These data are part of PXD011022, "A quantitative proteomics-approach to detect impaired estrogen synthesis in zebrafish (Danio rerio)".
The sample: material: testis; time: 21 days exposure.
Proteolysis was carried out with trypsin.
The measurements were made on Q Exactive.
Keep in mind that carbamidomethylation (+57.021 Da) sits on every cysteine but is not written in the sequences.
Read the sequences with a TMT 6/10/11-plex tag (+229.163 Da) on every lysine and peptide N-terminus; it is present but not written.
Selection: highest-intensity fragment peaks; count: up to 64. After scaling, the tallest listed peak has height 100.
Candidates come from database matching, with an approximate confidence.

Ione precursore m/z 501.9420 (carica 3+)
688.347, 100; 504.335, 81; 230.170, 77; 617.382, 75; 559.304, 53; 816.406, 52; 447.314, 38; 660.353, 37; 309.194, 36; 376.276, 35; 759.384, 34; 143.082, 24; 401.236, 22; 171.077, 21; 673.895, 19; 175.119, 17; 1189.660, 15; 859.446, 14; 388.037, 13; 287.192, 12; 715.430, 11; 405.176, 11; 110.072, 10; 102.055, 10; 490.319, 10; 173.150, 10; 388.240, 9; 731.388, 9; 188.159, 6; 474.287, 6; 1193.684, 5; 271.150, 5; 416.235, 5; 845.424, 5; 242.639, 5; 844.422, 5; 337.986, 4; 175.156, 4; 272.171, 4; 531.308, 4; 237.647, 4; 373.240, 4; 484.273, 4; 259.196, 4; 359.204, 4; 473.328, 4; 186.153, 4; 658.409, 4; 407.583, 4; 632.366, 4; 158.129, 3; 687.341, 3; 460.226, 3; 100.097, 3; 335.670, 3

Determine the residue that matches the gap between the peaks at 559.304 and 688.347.
The gap is 129.043, which matches glutamate (E), residue mass 129.043.

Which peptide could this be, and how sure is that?
GNTGEAGAP(+15.99)GAK (high)

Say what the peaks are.
688.347 -> b5, 504.335 -> y3, 230.170 -> tag ion, 617.382 -> y4, 559.304 -> b4, 816.406 -> b7, 447.314 -> y2, 660.353 -> a5, 309.194 -> y4²⁺, 376.276 -> y1, 759.384 -> b6, 143.082 -> internal-P(+15.99)G-CO, 401.236 -> b2, 171.077 -> internal-P(+15.99)G, 287.192 -> b1, 102.055 -> Imm-E, 731.388 -> a6, 474.287 -> a3, 531.308 -> a4, 373.240 -> a2, 484.273 -> b3-H2O, 259.196 -> a1

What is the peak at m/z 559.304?
The ion b4 accounts for m/z 559.304: the first 4 residues (GNTG), charge 1+.